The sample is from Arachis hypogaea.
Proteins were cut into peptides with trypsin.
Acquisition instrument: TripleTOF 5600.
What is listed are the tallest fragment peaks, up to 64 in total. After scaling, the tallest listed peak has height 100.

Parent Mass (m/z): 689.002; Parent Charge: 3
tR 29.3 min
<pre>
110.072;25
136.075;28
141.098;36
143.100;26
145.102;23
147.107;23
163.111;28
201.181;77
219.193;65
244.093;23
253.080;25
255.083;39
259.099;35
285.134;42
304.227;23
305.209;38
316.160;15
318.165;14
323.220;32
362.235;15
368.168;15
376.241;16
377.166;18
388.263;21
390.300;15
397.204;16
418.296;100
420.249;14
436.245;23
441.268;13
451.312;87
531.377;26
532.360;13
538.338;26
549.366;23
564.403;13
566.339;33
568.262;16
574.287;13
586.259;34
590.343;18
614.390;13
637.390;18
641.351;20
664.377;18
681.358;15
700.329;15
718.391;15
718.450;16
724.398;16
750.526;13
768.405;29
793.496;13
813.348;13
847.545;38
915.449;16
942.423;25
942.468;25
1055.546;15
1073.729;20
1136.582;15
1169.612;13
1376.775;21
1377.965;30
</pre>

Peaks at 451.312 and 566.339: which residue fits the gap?
They sit 115.027 apart, and that matches aspartate (D) (residue mass 115.027).

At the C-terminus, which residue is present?
Residue: lysine (K).

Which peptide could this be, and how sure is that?
FHTEALNELLESDDK[iTRAQ8plex], probability 99%

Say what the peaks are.
m/z 110.072: H immonium
m/z 285.134: b2
m/z 305.209: cleaved tag
m/z 368.168: b3-H2O
m/z 451.312: y1
m/z 566.339: y2
m/z 568.262: b5-H2O
m/z 586.259: b5
m/z 681.358: y3
m/z 768.405: y4
m/z 942.423: b8